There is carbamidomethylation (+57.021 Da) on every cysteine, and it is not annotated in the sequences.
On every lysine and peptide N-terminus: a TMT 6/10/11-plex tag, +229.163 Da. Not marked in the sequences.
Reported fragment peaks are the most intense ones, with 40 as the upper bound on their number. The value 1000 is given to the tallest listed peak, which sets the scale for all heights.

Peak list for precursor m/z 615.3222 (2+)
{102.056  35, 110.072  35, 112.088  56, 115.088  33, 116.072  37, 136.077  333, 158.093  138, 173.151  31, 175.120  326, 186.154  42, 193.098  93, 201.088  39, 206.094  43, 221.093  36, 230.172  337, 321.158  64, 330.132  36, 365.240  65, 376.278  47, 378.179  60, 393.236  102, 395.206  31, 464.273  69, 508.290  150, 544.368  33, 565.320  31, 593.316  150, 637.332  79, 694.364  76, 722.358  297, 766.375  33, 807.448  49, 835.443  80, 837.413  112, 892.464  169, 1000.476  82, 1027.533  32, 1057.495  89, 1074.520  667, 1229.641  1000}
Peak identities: 175.120 [y1]; 395.206 [y3]; 508.290 [y4]; 637.332 [y5]; 766.375 [y6]; 837.413 [y7]; 393.236 [b1]; 464.273 [b2]; 593.316 [b3]; 722.358 [b4]; 835.443 [b5]; 892.464 [b6]; 158.093 [y1-NH3]; 321.158 [y2-NH3]; 378.179 [y3-NH3]; 365.240 [a1]; 565.320 [a3]; 694.364 [a4]; 807.448 [a5]; 1229.641 [parent]; 193.098 [int(GY-CO)]; 201.088 [int(AE)]; 221.093 [int(GY)]; 330.132 [int(AEE)]; 102.056 [E immonium]; 112.088 [R-NH3 immonium]; 136.077 [Y immonium]; 230.172 [whole tag]
Top candidate: YAEELGYR
P(correct): 0.99
Explained intensity: 78%
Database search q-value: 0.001
Neutral mass: 1228.630 Da

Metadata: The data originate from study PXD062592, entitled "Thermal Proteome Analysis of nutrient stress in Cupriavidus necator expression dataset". Sample from Cupriavidus necator H16. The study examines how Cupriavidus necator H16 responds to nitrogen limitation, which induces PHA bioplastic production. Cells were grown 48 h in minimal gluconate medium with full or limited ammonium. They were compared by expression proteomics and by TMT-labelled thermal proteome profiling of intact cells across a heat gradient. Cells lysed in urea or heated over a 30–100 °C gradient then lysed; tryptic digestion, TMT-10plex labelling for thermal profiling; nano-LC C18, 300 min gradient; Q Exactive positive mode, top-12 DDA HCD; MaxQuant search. Peptides were generated by digestion with trypsin. The mass spectrometer was Q Exactive. Where isotope peaks gave a fragment's charge, it was converted to its singly charged m/z.